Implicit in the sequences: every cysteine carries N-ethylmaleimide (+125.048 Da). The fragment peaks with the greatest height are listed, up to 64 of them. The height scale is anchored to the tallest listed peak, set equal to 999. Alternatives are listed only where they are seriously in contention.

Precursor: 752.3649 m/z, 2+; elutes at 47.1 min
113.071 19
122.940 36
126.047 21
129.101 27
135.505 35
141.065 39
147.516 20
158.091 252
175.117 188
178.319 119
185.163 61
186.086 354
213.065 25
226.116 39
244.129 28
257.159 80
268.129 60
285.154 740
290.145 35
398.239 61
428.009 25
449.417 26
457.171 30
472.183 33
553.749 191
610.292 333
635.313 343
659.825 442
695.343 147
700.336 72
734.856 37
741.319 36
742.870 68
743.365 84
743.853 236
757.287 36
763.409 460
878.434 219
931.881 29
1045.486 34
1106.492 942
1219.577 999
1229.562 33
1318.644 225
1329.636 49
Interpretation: NAVICDKPTFDR - high
Molecular formula: C65H102N18O21S
Monoisotopic mass: 1502.7188 Da
Precursor mass error: -2.3 ppm
Intensity explained: 88%
Precursor neutral mass: 1502.715 Da
Order taken from the database: P8-F10
Peak annotations: 1219.577 [y9]; 1106.492 [y8]; 285.154 [b3]; 763.409 [y6]; 659.825 [y10 2+]; 186.086 [b2]; 635.313 [y5]; 610.292 [y9 2+]; 158.091 [a2]; 743.853 [prec-NH3 2+]; 1318.644 [y10]; 878.434 [y7]; 553.749 [y8 2+]; 175.117 [y1]; 695.343 [y11 2+]; 743.365 [prec-H2O 2+]; 257.159 [a3]; 398.239 [b4]; 268.129 [b3-NH3]; 741.319 [b6]; 290.145 [y2]; 472.183 [int(CDK)]; 457.171 [int(ICD)]; 244.129 [int(DK)]

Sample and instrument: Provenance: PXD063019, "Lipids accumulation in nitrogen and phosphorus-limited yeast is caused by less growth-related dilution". The study covers Yarrowia lipolytica and Rhodotorula toruloides. Recorded for this sample: strain: IFO0880; material: cells; method: label-free data-dependent acquisition, Orbitrap Fusion Lumos. Protein digestion was performed with trypsin. Dissociation method: HCD.